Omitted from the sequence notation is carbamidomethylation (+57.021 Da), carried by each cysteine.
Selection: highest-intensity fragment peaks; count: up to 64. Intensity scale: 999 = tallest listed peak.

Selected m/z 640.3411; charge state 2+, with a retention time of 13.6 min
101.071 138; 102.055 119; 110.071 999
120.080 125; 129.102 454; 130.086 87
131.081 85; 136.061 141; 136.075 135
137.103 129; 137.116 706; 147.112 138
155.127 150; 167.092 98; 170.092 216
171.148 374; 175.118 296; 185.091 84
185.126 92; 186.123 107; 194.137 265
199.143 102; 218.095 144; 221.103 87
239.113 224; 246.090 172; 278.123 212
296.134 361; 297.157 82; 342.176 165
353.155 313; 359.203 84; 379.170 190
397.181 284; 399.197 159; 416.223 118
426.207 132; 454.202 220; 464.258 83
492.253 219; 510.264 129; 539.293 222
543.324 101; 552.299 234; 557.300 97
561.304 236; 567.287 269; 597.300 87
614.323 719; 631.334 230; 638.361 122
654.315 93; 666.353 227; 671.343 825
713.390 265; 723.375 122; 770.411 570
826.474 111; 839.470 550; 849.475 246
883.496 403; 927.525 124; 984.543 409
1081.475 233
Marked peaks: none made
Candidate: unassigned

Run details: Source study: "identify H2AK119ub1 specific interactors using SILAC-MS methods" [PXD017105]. Sample source (organism): Homo sapiens. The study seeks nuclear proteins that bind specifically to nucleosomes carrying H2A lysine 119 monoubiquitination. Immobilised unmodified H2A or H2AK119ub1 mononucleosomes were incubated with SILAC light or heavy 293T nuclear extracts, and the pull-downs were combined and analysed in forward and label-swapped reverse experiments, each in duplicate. Conditions of this sample: strain: HEK293T; material: nuclear extract pull-down; extract: mononucleosome pull-down, in-gel digest; bait: H2AK119ub1 mononucleosome and unmodified H2A mononucleosome mixed. Protein cleavage by trypsin. Instrument: Q Exactive (fragmentation by HCD).